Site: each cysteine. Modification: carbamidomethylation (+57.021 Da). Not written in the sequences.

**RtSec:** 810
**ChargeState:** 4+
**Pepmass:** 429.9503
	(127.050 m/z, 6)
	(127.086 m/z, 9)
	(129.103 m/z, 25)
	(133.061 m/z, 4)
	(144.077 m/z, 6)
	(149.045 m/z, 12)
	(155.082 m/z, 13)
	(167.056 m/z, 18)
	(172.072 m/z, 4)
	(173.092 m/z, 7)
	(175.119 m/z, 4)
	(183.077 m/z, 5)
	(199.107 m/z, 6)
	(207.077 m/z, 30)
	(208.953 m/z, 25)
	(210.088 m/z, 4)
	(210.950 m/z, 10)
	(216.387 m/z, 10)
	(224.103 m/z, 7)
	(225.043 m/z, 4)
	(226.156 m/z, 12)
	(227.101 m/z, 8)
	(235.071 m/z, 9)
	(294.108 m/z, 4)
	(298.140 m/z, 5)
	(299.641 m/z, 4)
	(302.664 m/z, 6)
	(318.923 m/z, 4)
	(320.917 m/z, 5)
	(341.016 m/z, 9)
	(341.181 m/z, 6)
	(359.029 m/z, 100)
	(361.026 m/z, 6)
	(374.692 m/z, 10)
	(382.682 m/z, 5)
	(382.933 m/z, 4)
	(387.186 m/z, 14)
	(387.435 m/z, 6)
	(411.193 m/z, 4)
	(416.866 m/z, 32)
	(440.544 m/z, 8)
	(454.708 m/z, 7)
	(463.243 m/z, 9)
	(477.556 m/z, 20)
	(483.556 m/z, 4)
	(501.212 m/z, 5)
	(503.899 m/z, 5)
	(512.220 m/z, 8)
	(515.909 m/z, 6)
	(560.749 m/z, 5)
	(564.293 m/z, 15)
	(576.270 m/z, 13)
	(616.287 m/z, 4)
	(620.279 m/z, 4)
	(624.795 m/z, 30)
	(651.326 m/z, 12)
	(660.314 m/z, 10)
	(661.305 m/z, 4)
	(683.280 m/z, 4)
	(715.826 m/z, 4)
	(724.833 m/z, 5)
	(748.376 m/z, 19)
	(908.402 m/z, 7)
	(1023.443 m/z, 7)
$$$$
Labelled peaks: 463.243: y3 +CRK, 564.293: y4 +T, 651.326: y5 +S, 748.376: y6 +P, 374.692: y6 2+, 908.402: y7 +C, 454.708: y7 2+, 1023.443: y8 +D, 512.220: y8 2+, 576.270: y9 2+ +K, 624.795: y10 2+ +P, 416.866: y10 3+, 660.314: y11 2+ +A, 440.544: y11 3+, 724.833: y12 2+ +E, 483.556: y12 3+, 515.909: y13 3+ +P, 387.186: y13 4+, 172.072: b2 +NG, 129.103: y1-H2O, 616.287: y10-NH3 2+, 715.826: y12-H2O 2+, 144.077: a2, 298.140: PEA internal, 341.181: PKD internal, 501.212: PKDC internal, 387.435: y13 4+ 13C
Candidates, best first:
- NGPEAPKDCPSTCRK 0.99
Precursor mass error: +0.1 ppm
Intensity explained: 42%
Backbone bonds with an ion: 11 of 14
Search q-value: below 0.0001
Organism: Echinococcus multilocularis

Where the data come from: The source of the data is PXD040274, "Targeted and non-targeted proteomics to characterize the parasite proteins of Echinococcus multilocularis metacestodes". Sample source (organism): Echinococcus multilocularis. Cleavage enzyme: trypsin. Fragmentation used: HCD.